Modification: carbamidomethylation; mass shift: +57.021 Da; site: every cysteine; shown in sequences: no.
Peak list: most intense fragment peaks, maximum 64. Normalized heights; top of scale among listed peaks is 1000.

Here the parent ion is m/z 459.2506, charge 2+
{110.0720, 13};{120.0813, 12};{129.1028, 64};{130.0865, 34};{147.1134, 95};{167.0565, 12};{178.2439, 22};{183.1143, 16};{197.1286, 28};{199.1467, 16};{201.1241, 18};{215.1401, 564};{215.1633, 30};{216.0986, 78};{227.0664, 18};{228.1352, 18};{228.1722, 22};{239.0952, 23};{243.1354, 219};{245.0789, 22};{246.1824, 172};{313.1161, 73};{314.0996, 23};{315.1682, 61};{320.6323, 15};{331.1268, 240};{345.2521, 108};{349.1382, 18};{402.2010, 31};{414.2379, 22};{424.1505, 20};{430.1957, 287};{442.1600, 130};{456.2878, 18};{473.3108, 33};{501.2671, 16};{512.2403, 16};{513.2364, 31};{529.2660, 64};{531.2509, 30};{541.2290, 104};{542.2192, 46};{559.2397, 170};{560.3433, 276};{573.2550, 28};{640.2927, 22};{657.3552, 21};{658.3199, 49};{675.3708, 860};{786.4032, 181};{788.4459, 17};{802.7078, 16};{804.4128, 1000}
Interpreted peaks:
  804.41 y7
  675.37 y6
  215.14 a2
  430.20 internal DSQV
  560.34 y5
  331.13 internal DSQ
  243.14 b2
  786.40 y7-H2O
  246.18 y2
  345.25 y3
  147.11 y1
  216.10 internal SQ
  313.12 internal DSQ-H2O
  129.10 y1-H2O
  315.17 internal SQV
  130.09 y1-NH3
  473.31 y4
  573.26 b5
  245.08 internal ED
  414.24 internal SQVV
  228.17 y2-H2O
  657.36 y6-H2O
  228.14 internal QV
  456.29 y4-NH3
  227.07 internal ED-H2O
  199.15 internal VV
Top candidate: IEDSQVVK, probability 99%
Molecular formula: C39H68N10O15 | Monoisotopic mass: 916.4866 Da | Backbone bonds with an ion: 7 of 7 | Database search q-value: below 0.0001 | Protein: T-complex protein 1 subunit gamma (cct-3, Q9N4J8) | Organism: Caenorhabditis elegans | Observed mass: 916.487 Da | Order not shown by the fragments: none

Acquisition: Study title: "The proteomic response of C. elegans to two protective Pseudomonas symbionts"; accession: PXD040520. Organism of origin: Caenorhabditis elegans. Sample details: material: whole body; genotype: wild type; treatment: Pseudomonas lurida MYb11; time: 12 h post L4 (young adult); medium: peptone-free medium plates. The digesting enzyme was trypsin. Measured on Orbitrap Fusion Lumos (HCD).